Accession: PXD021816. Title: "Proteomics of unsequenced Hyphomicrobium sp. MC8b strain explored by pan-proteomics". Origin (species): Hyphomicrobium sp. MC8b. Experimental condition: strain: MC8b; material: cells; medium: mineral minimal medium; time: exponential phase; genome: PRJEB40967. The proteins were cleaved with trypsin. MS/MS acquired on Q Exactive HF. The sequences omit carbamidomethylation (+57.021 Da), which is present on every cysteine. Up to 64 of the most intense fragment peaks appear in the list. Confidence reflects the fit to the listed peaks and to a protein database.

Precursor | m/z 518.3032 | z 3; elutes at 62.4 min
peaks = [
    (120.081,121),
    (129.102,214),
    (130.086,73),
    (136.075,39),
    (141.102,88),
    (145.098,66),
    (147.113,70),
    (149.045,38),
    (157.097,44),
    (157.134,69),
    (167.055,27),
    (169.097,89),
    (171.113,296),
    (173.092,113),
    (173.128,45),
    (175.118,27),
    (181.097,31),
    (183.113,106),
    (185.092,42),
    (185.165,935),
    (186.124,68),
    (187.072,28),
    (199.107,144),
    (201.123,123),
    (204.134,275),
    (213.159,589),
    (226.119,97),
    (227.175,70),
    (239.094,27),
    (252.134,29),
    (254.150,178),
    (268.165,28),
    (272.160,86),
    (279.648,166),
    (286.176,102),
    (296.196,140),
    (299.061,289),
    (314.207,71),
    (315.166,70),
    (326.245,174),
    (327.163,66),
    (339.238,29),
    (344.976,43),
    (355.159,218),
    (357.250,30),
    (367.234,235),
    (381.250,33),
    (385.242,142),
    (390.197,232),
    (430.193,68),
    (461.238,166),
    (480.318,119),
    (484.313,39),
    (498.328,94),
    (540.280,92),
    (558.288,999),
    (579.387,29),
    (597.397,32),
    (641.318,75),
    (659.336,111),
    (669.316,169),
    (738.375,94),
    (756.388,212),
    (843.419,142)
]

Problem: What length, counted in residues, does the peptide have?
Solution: Its length is 16 residues.

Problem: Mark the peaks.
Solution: 147.113 [y1] | 204.134 [y2] | 390.197 [y4] | 461.238 [y5] | 558.288 [y6] | 279.648 [y6²⁺] | 659.336 [y7] | 756.388 [y8] | 843.419 [y9] | 213.159 [b2] | 326.245 [b3] | 597.397 [b6] | 129.102 [y1-H2O] | 130.086 [y1-NH3] | 186.124 [y2-H2O] | 315.166 [y3-H2O] | 540.280 [y6-H2O] | 738.375 [y8-H2O] | 579.387 [b6-H2O] | 185.165 [a2] | 141.102 [internal PA-CO] | 145.098 [internal TA-CO] | 157.097 [internal SP-CO] | 169.097 [internal PA] | 171.113 [internal PT-CO] | 173.092 [internal TA] | 173.128 [internal VT-CO] | 181.097 [internal PT-H2O] | 183.113 [internal VT-H2O] | 185.092 [internal SP] | 187.072 [internal GE] | 199.107 [internal PT] | 201.123 [internal VT] | 226.119 [internal PAG] | 227.175 [internal IL] | 254.150 [internal VTA-H2O] | 268.165 [internal TAI-H2O] | 272.160 [internal VTA] | 286.176 [internal TAI] | 296.196 [internal LVT-H2O] | 314.207 [internal LVT] | 355.159 [internal PAGE] | 385.242 [internal LVTA]

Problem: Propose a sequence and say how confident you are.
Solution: VILVTAISPTPAGEGK
Match confidence: near certain

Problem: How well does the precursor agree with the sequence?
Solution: The deviation from the calculated m/z of 518.3030 is +0.4 ppm.

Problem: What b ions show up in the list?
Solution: b2, b3 and b6.

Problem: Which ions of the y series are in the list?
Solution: y1, y2, y4, y5, y6, y7, y8 and y9.